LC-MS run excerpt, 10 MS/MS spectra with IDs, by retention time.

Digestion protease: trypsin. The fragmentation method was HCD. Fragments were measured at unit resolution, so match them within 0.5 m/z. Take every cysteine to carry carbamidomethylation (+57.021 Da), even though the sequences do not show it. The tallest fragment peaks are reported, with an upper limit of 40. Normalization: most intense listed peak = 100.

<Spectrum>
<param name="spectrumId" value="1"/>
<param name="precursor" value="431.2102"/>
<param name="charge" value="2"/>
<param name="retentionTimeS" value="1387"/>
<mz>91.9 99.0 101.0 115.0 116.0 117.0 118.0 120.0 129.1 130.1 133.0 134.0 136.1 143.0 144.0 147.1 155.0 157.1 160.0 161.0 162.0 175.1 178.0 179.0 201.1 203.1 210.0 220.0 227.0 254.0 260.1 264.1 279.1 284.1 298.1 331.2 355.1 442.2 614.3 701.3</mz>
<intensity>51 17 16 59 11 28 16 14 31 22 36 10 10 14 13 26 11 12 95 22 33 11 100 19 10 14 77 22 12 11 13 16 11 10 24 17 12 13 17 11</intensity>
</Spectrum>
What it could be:
  CSGPEALK (confidence 0.90)
Formula: C35H60N10O13S
Peak annotations: 147.1 [y1], 260.1 [y2], 331.2 [y3], 614.3 [y6], 701.3 [y7], 129.1 [y1-H2O], 442.2 [y4-H2O], 133.0 [a1], 220.0 [a2]

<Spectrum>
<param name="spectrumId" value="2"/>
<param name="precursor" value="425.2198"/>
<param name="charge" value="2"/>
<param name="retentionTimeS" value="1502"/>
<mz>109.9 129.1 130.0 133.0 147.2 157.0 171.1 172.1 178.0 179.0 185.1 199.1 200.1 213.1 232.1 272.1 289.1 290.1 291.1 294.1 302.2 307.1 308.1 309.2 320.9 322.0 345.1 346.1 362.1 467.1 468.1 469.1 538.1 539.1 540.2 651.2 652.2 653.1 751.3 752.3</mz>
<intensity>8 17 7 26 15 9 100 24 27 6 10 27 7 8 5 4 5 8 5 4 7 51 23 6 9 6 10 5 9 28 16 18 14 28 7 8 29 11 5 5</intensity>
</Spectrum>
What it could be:
  VVLACCK (confidence 0.99)
Formula: C35H64N10O10S2
Peak annotations: 147.2 [y1], 307.1 [y2], 467.1 [y3], 538.1 [y4], 651.2 [y5], 199.1 [b2], 129.1 [y1-H2O], 289.1 [y2-H2O], 290.1 [y2-NH3], 294.1 [b3-H2O], 171.1 [a2]

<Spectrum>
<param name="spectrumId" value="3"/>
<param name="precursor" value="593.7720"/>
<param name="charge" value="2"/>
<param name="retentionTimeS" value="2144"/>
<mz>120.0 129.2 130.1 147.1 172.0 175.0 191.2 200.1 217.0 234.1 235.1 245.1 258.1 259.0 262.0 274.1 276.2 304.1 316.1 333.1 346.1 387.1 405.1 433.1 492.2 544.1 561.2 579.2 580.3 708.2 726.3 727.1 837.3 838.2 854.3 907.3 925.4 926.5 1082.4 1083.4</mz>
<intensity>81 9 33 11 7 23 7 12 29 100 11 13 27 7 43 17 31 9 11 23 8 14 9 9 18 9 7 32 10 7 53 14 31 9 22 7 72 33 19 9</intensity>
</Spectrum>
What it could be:
  NFAQFSSEEK (confidence 0.99)
Formula: C52H75N13O19
Peak annotations: 147.1 [y1], 276.2 [y2], 405.1 [y3], 492.2 [y4], 579.2 [y5], 726.3 [y6], 854.3 [y7], 925.4 [y8], 262.0 [b2], 333.1 [b3], 130.1 [y1-NH3], 258.1 [y2-H2O], 387.1 [y3-H2O], 561.2 [y5-H2O], 708.2 [y6-H2O], 837.3 [y7-NH3], 907.3 [y8-H2O], 245.1 [b2-NH3], 316.1 [b3-NH3], 234.1 [a2], 433.1 [a4], 120.0 [imm. F], 580.3 [y5 isotope], 727.1 [y6 isotope], 838.2 [y7-NH3 isotope], 926.5 [y8 isotope]

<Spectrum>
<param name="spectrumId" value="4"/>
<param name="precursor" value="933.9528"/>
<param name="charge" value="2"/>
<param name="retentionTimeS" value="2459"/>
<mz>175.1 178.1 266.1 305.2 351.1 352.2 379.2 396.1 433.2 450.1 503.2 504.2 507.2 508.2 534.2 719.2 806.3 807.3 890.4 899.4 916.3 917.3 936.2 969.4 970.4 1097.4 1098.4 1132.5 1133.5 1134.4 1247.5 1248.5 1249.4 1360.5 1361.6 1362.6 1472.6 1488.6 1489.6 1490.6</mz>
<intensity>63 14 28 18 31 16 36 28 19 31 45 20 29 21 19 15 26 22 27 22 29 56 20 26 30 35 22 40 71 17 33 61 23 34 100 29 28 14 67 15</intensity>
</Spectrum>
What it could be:
  LGAHQLDYYSTDTQVR (confidence 0.99)
Formula: C81H123N23O28
Peak annotations: 175.1 [y1], 503.2 [y4], 719.2 [y6], 806.3 [y7], 969.4 [y8], 1132.5 [y9], 1247.5 [y10], 1360.5 [y11], 1488.6 [y12], 379.2 [b4], 507.2 [b5], 450.1 [b8++], 351.1 [a4], 504.2 [y4 isotope]

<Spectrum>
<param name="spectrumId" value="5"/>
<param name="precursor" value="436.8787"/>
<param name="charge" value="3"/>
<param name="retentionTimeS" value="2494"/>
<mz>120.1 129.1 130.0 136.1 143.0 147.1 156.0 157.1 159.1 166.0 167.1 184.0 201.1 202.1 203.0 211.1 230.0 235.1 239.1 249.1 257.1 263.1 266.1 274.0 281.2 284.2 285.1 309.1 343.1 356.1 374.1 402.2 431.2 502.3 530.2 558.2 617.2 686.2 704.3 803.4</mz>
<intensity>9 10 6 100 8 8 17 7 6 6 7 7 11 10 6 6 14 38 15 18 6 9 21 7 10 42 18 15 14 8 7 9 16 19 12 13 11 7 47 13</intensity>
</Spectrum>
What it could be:
  NDLYVSDAFHK (confidence 0.99)
Formula: C59H85N15O19
Peak annotations: 147.1 [y1], 284.2 [y2], 431.2 [y3], 502.3 [y4], 617.2 [y5], 309.1 [y5++], 704.3 [y6], 803.4 [y7], 402.2 [y7++], 230.0 [b2], 343.1 [b3], 129.1 [y1-H2O], 266.1 [y2-H2O], 686.2 [y6-H2O], 120.1 [imm. F], 136.1 [imm. Y]

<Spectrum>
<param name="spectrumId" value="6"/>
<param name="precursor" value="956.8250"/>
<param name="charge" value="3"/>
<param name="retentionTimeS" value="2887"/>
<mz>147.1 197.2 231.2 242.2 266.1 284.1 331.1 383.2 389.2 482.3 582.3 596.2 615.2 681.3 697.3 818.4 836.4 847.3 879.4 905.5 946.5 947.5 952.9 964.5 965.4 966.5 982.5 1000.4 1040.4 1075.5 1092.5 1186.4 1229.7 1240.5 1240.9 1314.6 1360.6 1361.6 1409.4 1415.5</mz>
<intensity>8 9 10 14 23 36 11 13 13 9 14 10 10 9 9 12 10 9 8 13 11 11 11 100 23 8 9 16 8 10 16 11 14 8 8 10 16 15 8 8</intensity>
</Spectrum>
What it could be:
  KIFTNDADFSGITNDHKPAVSQVVHK (confidence 0.99)
Formula: C127H198N36O40
Peak annotations: 147.1 [y1], 284.1 [y2], 383.2 [y3], 482.3 [y4], 964.5 [y9], 1092.5 [y10], 1229.7 [y11], 982.5 [y18++], 1040.4 [y19++], 1075.5 [y20++], 1240.5 [y23++], 1314.6 [y24++], 242.2 [b2], 389.2 [b3], 905.5 [b8], 952.9 [b17++], 266.1 [y2-H2O], 946.5 [y9-H2O], 947.5 [y9-NH3], 965.4 [y9 isotope]

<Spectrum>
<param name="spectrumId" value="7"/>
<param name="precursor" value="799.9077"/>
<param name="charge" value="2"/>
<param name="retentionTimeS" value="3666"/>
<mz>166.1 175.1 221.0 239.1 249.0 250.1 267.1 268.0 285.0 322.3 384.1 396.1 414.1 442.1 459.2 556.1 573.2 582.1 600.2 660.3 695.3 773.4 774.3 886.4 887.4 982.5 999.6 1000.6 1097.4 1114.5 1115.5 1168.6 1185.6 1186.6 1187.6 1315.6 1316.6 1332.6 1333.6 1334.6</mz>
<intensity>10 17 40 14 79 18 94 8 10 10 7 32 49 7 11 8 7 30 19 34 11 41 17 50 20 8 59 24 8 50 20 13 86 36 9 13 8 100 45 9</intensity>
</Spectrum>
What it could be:
  EHFADLLLSNHFR (confidence 0.99)
Formula: C73H107N21O20
Peak annotations: 175.1 [y1], 322.3 [y2], 459.2 [y3], 573.2 [y4], 660.3 [y5], 773.4 [y6], 886.4 [y7], 999.6 [y8], 1114.5 [y9], 1185.6 [y10], 1332.6 [y11], 267.1 [b2], 414.1 [b3], 600.2 [b5], 442.1 [y3-NH3], 556.1 [y4-NH3], 982.5 [y8-NH3], 1097.4 [y9-NH3], 1168.6 [y10-NH3], 1315.6 [y11-NH3], 249.0 [b2-H2O], 396.1 [b3-H2O], 582.1 [b5-H2O], 695.3 [b6-H2O], 239.1 [a2], 774.3 [y6 isotope], 887.4 [y7 isotope], 1000.6 [y8 isotope], 1115.5 [y9 isotope], 1186.6 [y10 isotope], 1316.6 [y11-NH3 isotope], 1333.6 [y11 isotope]

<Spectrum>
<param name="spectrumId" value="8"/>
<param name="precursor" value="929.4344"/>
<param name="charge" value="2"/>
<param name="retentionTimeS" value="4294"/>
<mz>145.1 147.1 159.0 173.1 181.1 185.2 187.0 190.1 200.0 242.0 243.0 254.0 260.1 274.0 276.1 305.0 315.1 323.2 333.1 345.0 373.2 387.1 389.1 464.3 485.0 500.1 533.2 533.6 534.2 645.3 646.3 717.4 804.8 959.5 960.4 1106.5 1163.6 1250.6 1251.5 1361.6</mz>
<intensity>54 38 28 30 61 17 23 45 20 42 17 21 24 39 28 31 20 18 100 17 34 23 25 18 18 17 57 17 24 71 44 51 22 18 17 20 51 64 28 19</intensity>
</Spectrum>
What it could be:
  DGCFQSGFNQAICLIK (confidence 0.99)
Formula: C80H124N22O25S2
Peak annotations: 147.1 [y1], 260.1 [y2], 373.2 [y3], 533.2 [y4], 717.4 [y6], 959.5 [y8], 1106.5 [y9], 1163.6 [y10], 1250.6 [y11], 173.1 [b2], 333.1 [b3], 1361.6 [y12-NH3], 315.1 [b3-H2O], 145.1 [a2], 305.0 [a3], 1251.5 [y11 isotope]

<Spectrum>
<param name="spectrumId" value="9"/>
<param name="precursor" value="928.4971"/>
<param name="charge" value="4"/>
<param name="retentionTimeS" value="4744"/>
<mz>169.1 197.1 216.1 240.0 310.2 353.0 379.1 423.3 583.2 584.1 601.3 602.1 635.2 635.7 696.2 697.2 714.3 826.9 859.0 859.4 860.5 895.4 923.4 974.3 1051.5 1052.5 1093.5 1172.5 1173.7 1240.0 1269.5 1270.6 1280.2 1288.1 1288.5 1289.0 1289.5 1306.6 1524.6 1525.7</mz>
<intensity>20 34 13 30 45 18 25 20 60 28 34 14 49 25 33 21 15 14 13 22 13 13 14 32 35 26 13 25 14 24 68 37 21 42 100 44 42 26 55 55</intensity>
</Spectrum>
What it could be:
  [+42.0106]-SQQNTLPVILPPALSQESLKPASPPTNTQQEQVK (confidence 0.90)
Formula: C162H268N44O55
Peak annotations: 974.3 [y8], 1172.5 [y10], 1269.5 [y11], 635.2 [y11++], 1524.6 [y14], 1240.0 [y23++], 1288.5 [y24++], 859.4 [y24+++], 601.3 [b5], 240.0 [b2-H2O], 583.2 [b5-H2O], 696.2 [b6-H2O], 714.3 [b6 or y13++], 826.9 [y15++ or y23+++], 602.1 [b5 isotope], 1173.7 [y10 isotope], 1270.6 [y11 isotope], 1525.7 [y14 isotope]

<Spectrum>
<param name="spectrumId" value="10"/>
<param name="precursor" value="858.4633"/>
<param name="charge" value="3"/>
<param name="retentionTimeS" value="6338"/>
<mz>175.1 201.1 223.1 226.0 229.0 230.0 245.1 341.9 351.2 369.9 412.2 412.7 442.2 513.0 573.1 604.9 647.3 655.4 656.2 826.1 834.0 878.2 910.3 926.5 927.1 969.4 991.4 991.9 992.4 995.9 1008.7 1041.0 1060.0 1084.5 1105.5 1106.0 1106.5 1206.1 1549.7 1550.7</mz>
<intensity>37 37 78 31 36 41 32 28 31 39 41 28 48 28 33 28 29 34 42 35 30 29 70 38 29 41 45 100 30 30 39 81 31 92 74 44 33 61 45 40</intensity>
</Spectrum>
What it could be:
  SYIEVYLRPLVNEASAIVFFSR (confidence 0.90)
Formula: C121H185N29O33
Peak annotations: 175.1 [y1], 655.4 [y5], 926.5 [y8], 1549.7 [y14], 910.3 [y16++], 991.9 [y17++], 1041.0 [y18++], 1105.5 [y19++], 513.0 [b8++], 223.1 [a2], 1550.7 [y14 isotope]